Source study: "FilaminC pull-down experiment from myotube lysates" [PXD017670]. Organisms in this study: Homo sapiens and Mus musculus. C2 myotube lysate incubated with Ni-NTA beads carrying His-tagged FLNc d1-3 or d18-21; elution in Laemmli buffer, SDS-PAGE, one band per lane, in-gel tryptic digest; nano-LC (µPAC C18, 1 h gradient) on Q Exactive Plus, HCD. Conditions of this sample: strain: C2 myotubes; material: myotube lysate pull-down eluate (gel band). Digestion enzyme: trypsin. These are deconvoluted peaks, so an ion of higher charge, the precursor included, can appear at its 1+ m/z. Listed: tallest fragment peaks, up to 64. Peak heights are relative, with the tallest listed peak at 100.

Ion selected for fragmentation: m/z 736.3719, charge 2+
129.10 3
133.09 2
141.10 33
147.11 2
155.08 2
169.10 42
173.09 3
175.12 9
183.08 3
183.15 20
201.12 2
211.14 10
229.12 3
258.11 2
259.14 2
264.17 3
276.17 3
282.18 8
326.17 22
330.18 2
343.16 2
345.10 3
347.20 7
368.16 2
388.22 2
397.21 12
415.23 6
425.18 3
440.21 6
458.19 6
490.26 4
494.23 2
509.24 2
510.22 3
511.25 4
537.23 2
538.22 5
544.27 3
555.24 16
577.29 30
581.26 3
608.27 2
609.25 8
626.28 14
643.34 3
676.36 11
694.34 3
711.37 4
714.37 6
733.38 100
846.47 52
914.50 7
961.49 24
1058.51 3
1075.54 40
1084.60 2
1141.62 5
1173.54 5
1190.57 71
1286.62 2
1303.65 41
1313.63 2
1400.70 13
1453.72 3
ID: APLDNDIGVSE[Methyl]ATR [strong, 90%]
Elemental formula: C61H102N18O24
Calculated monoisotopic mass: 1470.7314 Da
Precursor error: -1.5 ppm
Share of listed intensity explained: 90%
Backbone bonds with an ion: 13 of 13
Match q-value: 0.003
Protein: Beta-galactosidase (lacZ, P00722)
Order not fixed by the main ion series: none
Assignments:
- 141.10: a2
- 155.08: internal AT-H2O
- 169.10: b2
- 173.09: internal AT
- 175.12: y1
- 183.15: internal PL-CO
- 201.12: internal LD-CO
- 211.14: internal PL
- 229.12: internal LD
- 259.14: y2-NH3
- 264.17: b3-H2O
- 276.17: y2
- 282.18: b3
- 326.17: internal PLD
- 330.18: y3-NH3
- 343.16: internal LDN
- 345.10: internal DND
- 347.20: y3
- 397.21: b4
- 415.23: y8-NH3²⁺
- 440.21: internal PLDN
- 458.19: internal LDND
- 490.26: y4
- 494.23: b5-NH3
- 511.25: b5
- 555.24: internal PLDND
- 577.29: y5
- 608.27: b6-H2O
- 609.25: b6-NH3
- 626.28: b6
- 676.36: y6
- 733.38: y7
- 846.47: y8
- 961.49: y9
- 1058.51: y10-NH3
- 1075.54: y10
- 1173.54: y11-NH3
- 1190.57: y11
- 1286.62: y12-NH3
- 1303.65: y12
- 1400.70: y13